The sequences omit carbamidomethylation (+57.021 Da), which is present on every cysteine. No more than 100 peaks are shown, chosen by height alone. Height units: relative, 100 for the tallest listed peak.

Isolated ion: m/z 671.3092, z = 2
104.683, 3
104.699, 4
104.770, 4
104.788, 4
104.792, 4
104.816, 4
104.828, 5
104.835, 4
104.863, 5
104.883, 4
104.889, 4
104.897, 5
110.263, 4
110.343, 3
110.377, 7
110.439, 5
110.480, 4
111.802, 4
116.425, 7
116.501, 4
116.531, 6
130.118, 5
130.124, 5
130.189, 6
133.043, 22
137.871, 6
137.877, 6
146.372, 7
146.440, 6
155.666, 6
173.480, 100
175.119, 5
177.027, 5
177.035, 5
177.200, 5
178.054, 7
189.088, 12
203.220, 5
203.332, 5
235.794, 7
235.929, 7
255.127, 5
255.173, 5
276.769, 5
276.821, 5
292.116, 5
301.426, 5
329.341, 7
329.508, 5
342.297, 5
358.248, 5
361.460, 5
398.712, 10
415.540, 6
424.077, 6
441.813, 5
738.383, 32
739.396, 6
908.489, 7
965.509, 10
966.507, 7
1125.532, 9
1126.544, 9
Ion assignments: y1 +R at 175.119 | y6 at 738.383 | y8 +GL at 908.489 | y9 +G at 965.509 | y10 +C at 1125.532 | a2 at 189.088 | immonium C(cam) at 133.043 | y9 isotope at 966.507 | y10 isotope at 1126.544
Candidates:
- SECGGLSFTLDR [highly likely, 90%]
Modified residues: only the fixed ones
Monoisotopic mass: 1340.6031 Da
Precursor mass error: +0.6 ppm
Explained intensity: 23%
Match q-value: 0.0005
Protein: DNA gyrase subunit B (gyrB, Q72G57)
Taxon: Nitratidesulfovibrio vulgaris
Precursor neutral mass: 1340.604 Da
Order taken from the database: S1-E2, G5-L6, S7-D11

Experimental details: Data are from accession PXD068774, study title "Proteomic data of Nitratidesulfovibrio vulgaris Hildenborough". In terms of species, the sample is from Nitratidesulfovibrio vulgaris str. Hildenborough. Cleavage enzyme: trypsin. These are HCD spectra acquired on Orbitrap Fusion.